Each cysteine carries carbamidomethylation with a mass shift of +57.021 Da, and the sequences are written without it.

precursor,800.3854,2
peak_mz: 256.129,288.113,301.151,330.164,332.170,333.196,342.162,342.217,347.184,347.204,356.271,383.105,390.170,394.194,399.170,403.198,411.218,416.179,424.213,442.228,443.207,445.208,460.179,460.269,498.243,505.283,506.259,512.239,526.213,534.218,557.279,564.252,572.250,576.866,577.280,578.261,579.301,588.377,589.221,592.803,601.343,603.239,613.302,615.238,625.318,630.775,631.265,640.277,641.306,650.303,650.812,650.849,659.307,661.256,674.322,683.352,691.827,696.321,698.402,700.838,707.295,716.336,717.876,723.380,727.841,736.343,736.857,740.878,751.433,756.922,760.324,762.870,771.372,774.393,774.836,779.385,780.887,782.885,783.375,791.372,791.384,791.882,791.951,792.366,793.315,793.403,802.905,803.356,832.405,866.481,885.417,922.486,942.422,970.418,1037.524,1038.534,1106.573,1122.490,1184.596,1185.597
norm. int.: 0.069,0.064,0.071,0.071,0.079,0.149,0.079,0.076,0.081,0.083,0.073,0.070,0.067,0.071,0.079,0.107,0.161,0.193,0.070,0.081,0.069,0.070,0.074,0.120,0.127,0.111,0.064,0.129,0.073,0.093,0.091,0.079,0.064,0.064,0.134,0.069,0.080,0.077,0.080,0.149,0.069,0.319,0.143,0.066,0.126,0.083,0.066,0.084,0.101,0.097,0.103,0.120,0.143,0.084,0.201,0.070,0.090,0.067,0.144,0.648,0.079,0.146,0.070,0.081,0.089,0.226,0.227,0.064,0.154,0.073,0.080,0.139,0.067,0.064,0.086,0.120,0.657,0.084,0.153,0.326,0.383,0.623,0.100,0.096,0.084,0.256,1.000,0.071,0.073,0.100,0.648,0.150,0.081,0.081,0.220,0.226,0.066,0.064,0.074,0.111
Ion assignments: 460.269 [y4]; 588.377 [y5 +K]; 751.433 [y6 +Y]; 922.486 [y8 +GN]; 1037.524 [y9 +D]; 1184.596 [y10 +F]; 592.803 [y10(2+)]; 650.303 [y11(2+) +D]; 700.838 [y12(2+) +T]; 736.343 [y13(2+) +A]; 301.151 [b4]; 416.179 [b5 +D]; 691.827 [b13(2+)]; 330.164 [y3-NH3]; 641.306 [y11-H2O(2+)]; 727.841 [y13-NH3(2+)]; 762.870 [y14-H2O(2+)]; 1122.490 [b11-H2O]; 791.384 [prec-H2O(2+)]; 791.882 [prec-NH3(2+)]; 1038.534 [y9 M+1]
Sequence: GAATDFDGNYKIEAK 0.99
PTMs: none | Monoisotopic mass: 1598.7577 Da | Error: -0.9 ppm | Observed mass: 1598.756 Da

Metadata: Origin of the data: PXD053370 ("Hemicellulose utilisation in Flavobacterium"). Organism: Flavobacterium sp. F52. Proteins were proteolysed with trypsin. Note that the instrument was Orbitrap Fusion.